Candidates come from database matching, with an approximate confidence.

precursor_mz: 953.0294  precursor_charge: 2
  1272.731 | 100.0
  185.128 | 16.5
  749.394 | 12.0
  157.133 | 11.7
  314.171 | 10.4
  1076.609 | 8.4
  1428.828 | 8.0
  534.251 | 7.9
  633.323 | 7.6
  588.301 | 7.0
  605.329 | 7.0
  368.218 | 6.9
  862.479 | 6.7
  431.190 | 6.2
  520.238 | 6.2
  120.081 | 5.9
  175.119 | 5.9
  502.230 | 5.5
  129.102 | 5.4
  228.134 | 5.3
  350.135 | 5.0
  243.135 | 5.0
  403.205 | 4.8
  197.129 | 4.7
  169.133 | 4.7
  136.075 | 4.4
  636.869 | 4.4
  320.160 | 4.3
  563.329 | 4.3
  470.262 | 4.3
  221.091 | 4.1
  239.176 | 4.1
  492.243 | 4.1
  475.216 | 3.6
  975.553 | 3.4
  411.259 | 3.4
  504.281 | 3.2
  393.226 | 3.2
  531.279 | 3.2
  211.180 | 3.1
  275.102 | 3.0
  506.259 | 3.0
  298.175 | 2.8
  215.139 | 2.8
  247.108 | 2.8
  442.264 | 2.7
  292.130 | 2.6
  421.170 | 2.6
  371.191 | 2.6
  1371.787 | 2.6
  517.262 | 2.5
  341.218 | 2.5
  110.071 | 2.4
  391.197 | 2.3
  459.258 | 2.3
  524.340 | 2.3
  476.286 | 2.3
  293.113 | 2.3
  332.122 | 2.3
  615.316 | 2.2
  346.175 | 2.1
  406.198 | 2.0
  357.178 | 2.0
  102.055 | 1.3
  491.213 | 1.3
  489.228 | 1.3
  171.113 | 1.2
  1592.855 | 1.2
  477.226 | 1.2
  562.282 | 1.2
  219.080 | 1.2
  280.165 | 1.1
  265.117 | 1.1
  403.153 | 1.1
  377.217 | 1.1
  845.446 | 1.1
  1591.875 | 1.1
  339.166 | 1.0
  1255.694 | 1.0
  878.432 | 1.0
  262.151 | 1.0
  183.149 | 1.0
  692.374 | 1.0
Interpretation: ALEYGVPVTLIGEAVFAR, 0.99
Modified residues: none | Calculated monoisotopic mass: 1904.0407 Da | Precursor mass error: +1.8 ppm | Matched intensity: 73% | Backbone bonds with an ion: 13 of 17 | Taxon: Homo sapiens | Precursor neutral mass: 1904.044 Da | Residues the ladder does not order: A1-L2, P7-V8, A14-V15, F16-A17
Labelled peaks: 175.119 y1; 393.226 y3; 563.329 y5; 692.374 y6; 749.394 y7; 862.479 y8; 975.553 y9; 1076.609 y10; 1272.731 y12; 636.869 y12++; 1371.787 y13; 1428.828 y14; 1591.875 y15; 185.128 b2; 314.171 b3; 477.226 b4; 534.251 b5; 633.323 b6; 845.446 y8-NH3; 1255.694 y12-NH3; 615.316 b6-H2O; 157.133 a2; 506.259 a5; 605.329 a6; 169.133 int VP-CO; 171.113 int IG; 197.129 int VP; 215.139 int TL; 221.091 int YG; 243.135 int LE; 265.117 int EY-CO; 275.102 int EY-H2O; 280.165 int PVT-H2O; 293.113 int EY; 298.175 int PVT; 320.160 int YGV; 332.122 int EYG-H2O; 350.135 int EYG; 357.178 int GEAV; 371.191 int IGEA; 406.198 int LEY; 411.259 int PVTL; 524.340 int PVTLI; 102.055 imm(E); 120.081 imm(F); 136.075 imm(Y)

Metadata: Sample from Homo sapiens. Sample details: strain: primary erythroid progenitor (CFU-E) cells; material: whole cell lysate; clinical group: healthy donor; treatment: unstimulated, growth factor deprived; method: label-free LC-MS/MS, Q Exactive. Spectra were acquired by HCD fragmentation.